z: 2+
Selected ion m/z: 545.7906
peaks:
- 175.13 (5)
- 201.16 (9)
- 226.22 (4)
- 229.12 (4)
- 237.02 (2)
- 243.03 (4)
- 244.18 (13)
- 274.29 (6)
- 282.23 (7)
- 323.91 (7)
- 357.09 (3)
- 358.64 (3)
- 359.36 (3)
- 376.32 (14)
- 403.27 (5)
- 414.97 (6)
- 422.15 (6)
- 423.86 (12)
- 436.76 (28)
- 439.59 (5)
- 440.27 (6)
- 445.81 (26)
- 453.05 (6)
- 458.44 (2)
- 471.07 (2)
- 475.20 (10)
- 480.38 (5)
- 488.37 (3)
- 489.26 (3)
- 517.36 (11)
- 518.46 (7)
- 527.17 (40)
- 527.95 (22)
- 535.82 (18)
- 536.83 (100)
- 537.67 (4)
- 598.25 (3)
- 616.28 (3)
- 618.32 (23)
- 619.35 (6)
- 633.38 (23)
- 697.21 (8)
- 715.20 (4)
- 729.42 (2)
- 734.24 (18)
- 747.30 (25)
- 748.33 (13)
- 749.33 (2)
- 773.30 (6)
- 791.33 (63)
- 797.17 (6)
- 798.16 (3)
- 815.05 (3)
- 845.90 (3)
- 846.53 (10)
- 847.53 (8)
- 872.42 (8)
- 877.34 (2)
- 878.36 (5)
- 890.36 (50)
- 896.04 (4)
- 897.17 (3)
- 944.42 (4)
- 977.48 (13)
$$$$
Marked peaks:
y3: 376.32
y4: 475.20
y6: 633.38
y7: 734.24
y8: 791.33
y9: 890.36
y9^2: 445.81
y10: 977.48
b2: 201.16
b4: 357.09
b10: 944.42
y2-18: 244.18
y8-18: 773.30
y9-18: 872.42
y9-18^2: 436.76
b3-18: 282.23
b5-18: 440.27
b6-18: 527.17
b7-18: 598.25
a6: 517.36
prec-18^2: 536.83
Sequence: ISVGTSAVNDK
P(correct): 99%
Modifications: none
Chemical formula: C45H79N13O18
Intensity explained: 62%
Bonds covered: 8 of 10
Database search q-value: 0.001
Precursor neutral mass: 1089.567 Da
Stretches of unproven order: S6-A7, N9-D10

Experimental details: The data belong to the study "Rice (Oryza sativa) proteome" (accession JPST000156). In terms of species, the sample is from Oryza sativa. Sample details: material: undifferentiated cultured cells; extract: tryptic digest; fraction: SCX fraction 1. Protein digestion was performed with trypsin. Spectra from LTQ Orbitrap. MS2 resolution: low (0.5 m/z tolerance).